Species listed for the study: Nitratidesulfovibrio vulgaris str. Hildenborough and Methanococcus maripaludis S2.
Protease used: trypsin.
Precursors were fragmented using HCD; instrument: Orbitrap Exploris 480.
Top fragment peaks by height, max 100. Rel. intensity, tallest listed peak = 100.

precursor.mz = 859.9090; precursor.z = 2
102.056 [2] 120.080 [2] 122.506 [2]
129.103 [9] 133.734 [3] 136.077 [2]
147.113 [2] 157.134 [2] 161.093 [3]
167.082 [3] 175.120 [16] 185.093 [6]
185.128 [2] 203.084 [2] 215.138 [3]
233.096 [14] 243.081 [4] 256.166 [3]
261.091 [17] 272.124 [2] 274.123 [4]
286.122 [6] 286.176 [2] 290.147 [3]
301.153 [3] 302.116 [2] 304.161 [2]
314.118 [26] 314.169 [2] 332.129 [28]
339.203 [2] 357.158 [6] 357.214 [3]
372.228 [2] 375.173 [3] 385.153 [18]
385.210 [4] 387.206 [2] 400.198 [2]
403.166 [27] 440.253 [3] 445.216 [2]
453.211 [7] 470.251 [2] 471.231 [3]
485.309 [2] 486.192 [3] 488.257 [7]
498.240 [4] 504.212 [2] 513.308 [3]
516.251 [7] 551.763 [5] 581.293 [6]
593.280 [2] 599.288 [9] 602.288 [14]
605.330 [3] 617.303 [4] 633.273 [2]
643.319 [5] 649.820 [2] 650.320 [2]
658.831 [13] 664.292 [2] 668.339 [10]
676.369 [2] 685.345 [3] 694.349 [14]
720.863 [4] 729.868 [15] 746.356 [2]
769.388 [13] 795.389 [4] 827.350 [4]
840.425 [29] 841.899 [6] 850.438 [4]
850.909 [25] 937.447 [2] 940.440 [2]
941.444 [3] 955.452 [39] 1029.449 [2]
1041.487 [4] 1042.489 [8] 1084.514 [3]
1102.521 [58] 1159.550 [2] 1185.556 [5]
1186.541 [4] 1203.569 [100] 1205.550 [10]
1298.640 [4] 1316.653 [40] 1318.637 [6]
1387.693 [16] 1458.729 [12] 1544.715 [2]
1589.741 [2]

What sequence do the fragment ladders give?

The 2+ precursor ion, m/z 859.9090, has neutral mass 1717.803 Da.

The y series is read from the C-terminus and starts from water plus a proton (19.018):
y1 175.120: +156.102 = R
y2 290.147: +115.027 = D
y3 453.211: +163.064 = Y
y5 668.339: +215.128 = a mass that would fit K + S
y6 769.388: +101.049 = T
y7 840.425: +71.037 = A
y8 955.452: +115.027 = D
y9 1102.521: +147.069 = F
y10 1203.569: +101.048 = T
y11 1316.653: +113.084 = L/I
y12 1387.693: +71.040 = A
y13 1458.729: +71.036 = A
What is left from the last y ion to MH+: 260.08 = a mass that would fit E + M

b series, read from the N-terminus, starting from a proton (1.007):
b2 261.091: +260.084 = a mass that would fit E + M
b3 332.129: +71.038 = A
b4 403.166: +71.037 = A
b5 516.251: +113.085 = L/I
b6 617.303: +101.052 = T

Putting the steps together: <260.084>AALTFDAT<215.128>YDR. This is not a full sequence. Any L could be I.

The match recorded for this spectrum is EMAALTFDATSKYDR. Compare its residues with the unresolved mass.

- EM: calculated 260.083, observed 260.084
- SK: calculated 215.127, observed 215.128
Total: 1717.798 Da calculated, 1717.803 Da from the precursor.

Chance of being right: 0.99
Peaks accounted for:
175.120	y1
290.147	y2
453.211	y3
668.339	y5
769.388	y6
840.425	y7
955.452	y8
1102.521	y9
551.763	y9^2
1203.569	y10
602.288	y10^2
1316.653	y11
658.831	y11^2
1387.693	y12
694.349	y12^2
1458.729	y13
729.868	y13^2
795.389	y14^2
261.091	b2
332.129	b3
403.166	b4
516.251	b5
617.303	b6
937.447	y8-H2O
1084.514	y9-H2O
1185.556	y10-H2O
1186.541	y10-NH3
593.280	y10-H2O^2
1298.640	y11-H2O
649.820	y11-H2O^2
685.345	y12-H2O^2
720.863	y13-H2O^2
243.081	b2-H2O
314.118	b3-H2O
385.153	b4-H2O
498.240	b5-H2O
599.288	b6-H2O
746.356	b7-H2O
102.056	a1
233.096	a2
375.173	a4
488.257	a5
850.909	precursor-H2O^2
157.134	int(AL-CO)
185.128	int(AL)
203.084	int(MA)
215.138	int(LT)
256.166	int(AAL)
274.123	int(MAA)
286.176	int(ALT)
357.214	int(AALT)
387.206	int(MAAL)
120.080	imm F
136.077	imm Y
650.320	y11-H2O^2 iso1